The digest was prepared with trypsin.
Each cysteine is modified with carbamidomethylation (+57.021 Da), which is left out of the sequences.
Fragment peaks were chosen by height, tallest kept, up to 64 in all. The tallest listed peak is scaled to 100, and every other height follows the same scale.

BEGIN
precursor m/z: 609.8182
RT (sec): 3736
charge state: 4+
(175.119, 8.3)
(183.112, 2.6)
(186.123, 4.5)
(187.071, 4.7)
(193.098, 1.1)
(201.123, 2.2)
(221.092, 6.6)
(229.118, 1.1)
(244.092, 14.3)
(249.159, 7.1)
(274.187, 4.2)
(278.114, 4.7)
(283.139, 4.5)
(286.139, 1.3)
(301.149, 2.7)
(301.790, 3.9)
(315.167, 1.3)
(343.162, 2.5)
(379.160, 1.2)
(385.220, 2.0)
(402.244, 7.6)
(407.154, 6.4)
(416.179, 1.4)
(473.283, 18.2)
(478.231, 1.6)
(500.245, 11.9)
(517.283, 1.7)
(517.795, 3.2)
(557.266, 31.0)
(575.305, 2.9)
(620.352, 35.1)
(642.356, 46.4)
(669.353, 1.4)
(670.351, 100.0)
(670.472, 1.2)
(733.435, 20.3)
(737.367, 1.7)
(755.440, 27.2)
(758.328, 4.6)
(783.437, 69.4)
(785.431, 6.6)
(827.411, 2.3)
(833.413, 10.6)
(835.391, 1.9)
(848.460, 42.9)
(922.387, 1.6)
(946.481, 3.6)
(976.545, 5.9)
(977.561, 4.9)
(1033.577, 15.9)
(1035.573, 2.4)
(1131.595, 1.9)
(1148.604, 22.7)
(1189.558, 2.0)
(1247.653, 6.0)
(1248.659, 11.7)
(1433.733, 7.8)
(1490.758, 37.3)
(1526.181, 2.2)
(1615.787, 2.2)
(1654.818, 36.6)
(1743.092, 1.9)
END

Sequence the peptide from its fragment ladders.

From precursor m/z 609.8182 and charge 4+, the neutral mass comes to 2435.244 Da.

We read the y series from the C-terminus, starting from water plus a proton (19.018):
y1 175.119: +156.101 = R
y2 274.187: +99.068 = V
y3 402.244: +128.057 = Q
y4 473.283: +71.039 = A
y5 620.352: +147.069 = F
y6 733.435: +113.083 = L/I
y7 848.460: +115.025 = D
y8 976.545: +128.085 = K
y9 1033.577: +57.032 = G
y10 1148.604: +115.027 = D
y? 1433.733: +285.129 = a gap that could be E + R, or V + W
y? 1490.758: +57.025 = G
Spacing between the final y ion and MH+: 945.49 = a stretch of undetermined residues

The b series goes from the N-terminus, and its starting value is a proton (1.007):
b? 385.220: +384.213 = a stretch of undetermined residues
b? 500.245: +115.025 = D
b? 557.266: +57.021 = G
b? 670.351: +113.085 = L/I
b? 783.437: +113.086 = L/I

The complement of y 1490.758 lies 163.06 from b 783.437: Y

Together the steps give (384.213 Da)DGLLYG(285.129 Da)DGKDLFAQVR, with each open stretch written as its mass. L is written for L/I.

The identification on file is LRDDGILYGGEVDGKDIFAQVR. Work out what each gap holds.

LRD weighs 384.212, for the gap of 384.213.
GEV weighs 285.132, for the gap of 285.129.
Total: 2435.244 Da calculated, 2435.244 Da from the precursor.

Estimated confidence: very strong
Identified fragments: 175.12 y1; 186.12 internal GK; 187.07 internal GE; 193.10 internal YG-CO; 201.12 internal EV-CO; 221.09 internal YG; 229.12 internal EV; 244.09 internal GGE; 274.19 y2; 278.11 internal YGG; 286.14 internal DGI; 301.15 internal DGK; 343.16 internal GGEV; 385.22 b3; 402.24 y3; 407.15 internal YGGE; 416.18 internal DGKD; 473.28 y4; 500.25 b4; 557.27 b5; 620.35 y5; 642.36 a6; 670.35 b6; 733.44 y6; 737.37 y14-NH3++; 755.44 a7; 783.44 b7; 827.41 y15++; 848.46 y7; 976.55 y8; 1033.58 y9; 1148.60 y10; 1433.73 y13; 1490.76 y14